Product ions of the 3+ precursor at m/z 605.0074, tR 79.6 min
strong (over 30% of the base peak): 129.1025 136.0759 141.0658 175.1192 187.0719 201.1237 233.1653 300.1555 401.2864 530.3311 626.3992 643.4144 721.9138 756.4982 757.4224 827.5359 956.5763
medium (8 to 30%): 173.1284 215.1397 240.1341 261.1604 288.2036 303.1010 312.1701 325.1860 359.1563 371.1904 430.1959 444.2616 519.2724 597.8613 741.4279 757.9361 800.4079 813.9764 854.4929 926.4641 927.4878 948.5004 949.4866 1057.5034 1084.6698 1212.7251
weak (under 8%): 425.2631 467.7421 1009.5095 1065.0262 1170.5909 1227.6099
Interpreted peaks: 175.1192 (y1); 187.0719 (b2); 288.2036 (y2); 300.1555 (b3); 359.1563 (internal TEQ); 371.1904 (b4); 401.2864 (y3); 430.1959 (internal ATEQ); 530.3311 (y4); 597.8613 (y10-H2O++); 643.4144 (y5); 721.9138 (y12++); 756.4982 (y6); 757.4224 (y13++); 813.9764 (y14++); 827.5359 (y7); 956.5763 (y8); 1057.5034 (b10); 1084.6698 (y9); 1170.5909 (b11); 1212.7251 (y10)
Sequence: ADLATEQKEALLELLR
Conf.: very strong, 99%
Mods: none
Calculated monoisotopic mass: 1811.9993 Da

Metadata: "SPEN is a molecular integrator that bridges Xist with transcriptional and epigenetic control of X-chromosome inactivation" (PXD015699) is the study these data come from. The sample under study is from Mus musculus. Peptides were generated by digestion with trypsin. The spectra come from Q Exactive HF-X, and fragmentation was by HCD.